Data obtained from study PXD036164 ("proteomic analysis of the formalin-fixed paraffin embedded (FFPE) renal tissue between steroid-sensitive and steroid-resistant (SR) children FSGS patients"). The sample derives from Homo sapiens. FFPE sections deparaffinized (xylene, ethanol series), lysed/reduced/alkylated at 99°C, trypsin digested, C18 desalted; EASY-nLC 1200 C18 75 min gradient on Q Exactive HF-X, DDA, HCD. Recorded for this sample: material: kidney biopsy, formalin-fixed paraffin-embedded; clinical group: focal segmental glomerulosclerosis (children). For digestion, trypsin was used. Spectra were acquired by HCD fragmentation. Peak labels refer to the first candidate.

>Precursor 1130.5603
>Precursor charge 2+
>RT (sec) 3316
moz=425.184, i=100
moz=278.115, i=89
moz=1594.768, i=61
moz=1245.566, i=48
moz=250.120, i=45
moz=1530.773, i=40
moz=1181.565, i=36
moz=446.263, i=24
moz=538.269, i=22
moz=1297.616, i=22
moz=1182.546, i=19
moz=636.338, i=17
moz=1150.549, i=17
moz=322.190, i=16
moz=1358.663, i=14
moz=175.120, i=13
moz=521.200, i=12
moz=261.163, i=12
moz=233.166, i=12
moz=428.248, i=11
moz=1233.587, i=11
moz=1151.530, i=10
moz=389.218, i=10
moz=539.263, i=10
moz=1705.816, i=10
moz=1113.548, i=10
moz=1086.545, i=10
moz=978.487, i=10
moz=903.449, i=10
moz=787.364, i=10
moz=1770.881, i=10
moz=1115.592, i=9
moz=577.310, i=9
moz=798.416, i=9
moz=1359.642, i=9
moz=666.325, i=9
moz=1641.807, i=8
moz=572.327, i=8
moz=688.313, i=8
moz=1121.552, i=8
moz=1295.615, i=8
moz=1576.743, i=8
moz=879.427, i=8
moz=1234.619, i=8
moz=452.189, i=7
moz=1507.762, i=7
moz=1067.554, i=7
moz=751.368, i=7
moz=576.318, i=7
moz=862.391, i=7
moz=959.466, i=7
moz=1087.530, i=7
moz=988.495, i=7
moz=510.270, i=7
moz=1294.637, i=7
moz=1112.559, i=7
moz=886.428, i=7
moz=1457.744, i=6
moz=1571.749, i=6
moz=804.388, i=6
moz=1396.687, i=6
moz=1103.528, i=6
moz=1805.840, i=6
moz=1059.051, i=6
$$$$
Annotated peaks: 636.338 y6, 751.368 y7 +D, 879.427 y8 +Q, 978.487 y9 +V, 1150.549 y11 +GD, 1297.616 y12 +F, 1396.687 y13 +V, 1594.768 y15 +PT, 278.115 b2 +[Carbamidomethyl]-GY, 425.184 b3 +F, 538.269 b4 +I, 666.325 b5 +Q, 862.391 y8-NH3, 1086.545 y11-CH4SO, 1705.816 y16-NH3, 250.120 a2, 510.270 a4, 1121.552 precursor-H2O(2+), 233.166 internal FI-CO, 261.163 internal FI, 389.218 internal FIQ
Candidate: [Carbamidomethyl]-GYFIQPTVFGDVQDGM[Oxidation]TIAK (75%); alternatively something else (25%)